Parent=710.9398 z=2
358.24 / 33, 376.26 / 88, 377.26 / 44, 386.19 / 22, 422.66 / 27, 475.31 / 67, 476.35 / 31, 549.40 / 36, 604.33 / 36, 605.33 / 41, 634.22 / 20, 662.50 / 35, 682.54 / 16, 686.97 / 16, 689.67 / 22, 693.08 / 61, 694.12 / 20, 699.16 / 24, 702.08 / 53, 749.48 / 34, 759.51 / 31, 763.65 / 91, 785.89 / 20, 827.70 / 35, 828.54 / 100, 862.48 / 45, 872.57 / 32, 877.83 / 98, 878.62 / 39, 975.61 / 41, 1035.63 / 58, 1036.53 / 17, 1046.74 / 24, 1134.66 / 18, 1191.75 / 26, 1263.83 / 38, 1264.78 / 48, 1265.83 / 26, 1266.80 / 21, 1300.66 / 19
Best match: [TMT6plex]-GVYLSLLASLR
Certainty: 99%
Modifications: a TMT 6/10/11-plex tag on the N-terminus
Elemental formula: C63[13C]4H114N15[15N]O17
Theoretical neutral mass: 1419.8652 Da
Error: -0.1 ppm
Explained intensity: 31%
Backbone bonds with an ion: 8 of 10
Residues whose order the peaks leave open: S9-R11
Peak assignments: 358.24 = a2, 386.19 = b2, 549.40 = b3, 662.50 = b4, 702.08 = parent-H2O++, 749.48 = b5, 759.51 = y7, 862.48 = b6, 872.57 = y8, 975.61 = b7, 1035.63 = y9, 1036.53 = y9 isotope, 1046.74 = b8, 1134.66 = y10

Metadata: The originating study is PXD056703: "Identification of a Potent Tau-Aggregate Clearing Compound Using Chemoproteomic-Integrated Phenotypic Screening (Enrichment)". This one is from Homo sapiens. The sample: strain: SH-SY5Y; material: cell lysate; extract: streptavidin enrichment of probe-labelled proteins. Digestion: trypsin. Instrument: Orbitrap Fusion Lumos; fragmentation: CID. Fragment m/z values are accurate only to about 0.5.